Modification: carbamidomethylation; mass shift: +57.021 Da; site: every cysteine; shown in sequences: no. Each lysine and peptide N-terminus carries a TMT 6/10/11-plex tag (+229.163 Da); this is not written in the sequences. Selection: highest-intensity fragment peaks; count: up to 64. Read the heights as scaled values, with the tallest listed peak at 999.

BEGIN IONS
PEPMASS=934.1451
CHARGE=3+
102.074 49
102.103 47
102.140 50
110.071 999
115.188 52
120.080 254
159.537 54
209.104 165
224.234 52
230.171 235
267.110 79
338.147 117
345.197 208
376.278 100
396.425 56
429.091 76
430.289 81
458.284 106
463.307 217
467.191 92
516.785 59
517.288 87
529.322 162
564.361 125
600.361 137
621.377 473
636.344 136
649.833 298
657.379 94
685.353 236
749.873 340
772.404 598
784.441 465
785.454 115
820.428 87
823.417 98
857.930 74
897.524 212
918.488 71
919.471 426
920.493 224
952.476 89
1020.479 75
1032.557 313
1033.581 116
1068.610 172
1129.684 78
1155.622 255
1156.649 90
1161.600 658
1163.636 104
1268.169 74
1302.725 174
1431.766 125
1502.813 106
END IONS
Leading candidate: DIAAGDFIEHAEFSGNLYGTSK, probability 99%
Modifications: only the fixed ones
Formula: C120[13C]8H192N28[15N]2O40
Calculated monoisotopic mass: 2799.4121 Da
Organism: Rattus norvegicus
Observed mass: 2799.413 Da
Order not fixed by the main ion series: S14-N16
Fragment matches:
- 376.278: y1
- 463.307: y2
- 564.361: y3
- 621.377: y4
- 784.441: y5
- 897.524: y6
- 1155.622: y9
- 820.428: y13²⁺
- 345.197: b1
- 458.284: b2
- 529.322: b3
- 600.361: b4
- 657.379: b5
- 772.404: b6
- 919.471: b7
- 1032.557: b8
- 1161.600: b9
- 649.833: b10²⁺
- 685.353: b11²⁺
- 749.873: b12²⁺
- 823.417: b13²⁺
- 857.930: b14-H2O²⁺
- 430.289: a2
- 209.104: internal-HA
- 267.110: internal-EH
- 338.147: internal-EHA
- 467.191: internal-EHAE
- 110.071: immonium H
- 120.080: immonium F
- 230.171: cleaved tag

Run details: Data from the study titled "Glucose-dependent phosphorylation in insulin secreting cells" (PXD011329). The sample comes from Rattus norvegicus. Sample details: strain: INS-1E; material: cell lysate; medium: Krebs-Ringer bicarbonate HEPES buffer; multiplexed conditions: high glucose 16.7 mM and low glucose 2.5 mM at 5, 30 and 60 min. Proteolytic enzyme: trypsin. The mass spectrometer was LTQ Orbitrap Elite.